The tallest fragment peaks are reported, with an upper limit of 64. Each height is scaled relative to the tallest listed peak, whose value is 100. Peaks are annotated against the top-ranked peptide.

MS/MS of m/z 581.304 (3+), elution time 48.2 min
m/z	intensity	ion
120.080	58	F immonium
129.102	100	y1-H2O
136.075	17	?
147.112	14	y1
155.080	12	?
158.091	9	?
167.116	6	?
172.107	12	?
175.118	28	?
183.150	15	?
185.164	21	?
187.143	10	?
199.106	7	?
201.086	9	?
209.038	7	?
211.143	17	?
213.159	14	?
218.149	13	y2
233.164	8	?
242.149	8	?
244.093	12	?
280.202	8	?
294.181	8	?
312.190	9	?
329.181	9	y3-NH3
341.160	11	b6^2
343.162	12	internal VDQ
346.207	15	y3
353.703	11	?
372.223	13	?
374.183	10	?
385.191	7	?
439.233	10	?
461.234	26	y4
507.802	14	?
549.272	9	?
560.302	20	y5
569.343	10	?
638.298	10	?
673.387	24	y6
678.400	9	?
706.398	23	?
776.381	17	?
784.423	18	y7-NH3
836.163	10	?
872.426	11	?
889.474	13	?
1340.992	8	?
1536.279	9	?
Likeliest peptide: M[Oxidation]KHNPGFLQLVDQAK
Conf.: near certain
Modifications: oxidation on M1; Molecular formula: C77H124N22O22S; Monoisotopic mass: 1740.8981 Da; Bond coverage: 7 of 14; From protein: Rhodanese-like protein (NITMOv2_1688, A0A0K2GAY3); Residues whose order the peaks leave open: M1-G6, F7-Q9

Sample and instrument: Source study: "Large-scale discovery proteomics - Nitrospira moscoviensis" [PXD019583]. Sample species: Nitrospira moscoviensis. Conditions of this sample: run type: fraction series; strain: M-1; genome: NZ_CP011801.1; material: cells; medium: NOB mineral salts medium with nitrite; setting: membrane bioreactor, steady state; extract: soluble protein fraction, high pH reversed-phase fractionated; fraction: high pH fraction 6. Digestion enzyme: trypsin. Spectra were acquired on Q Exactive.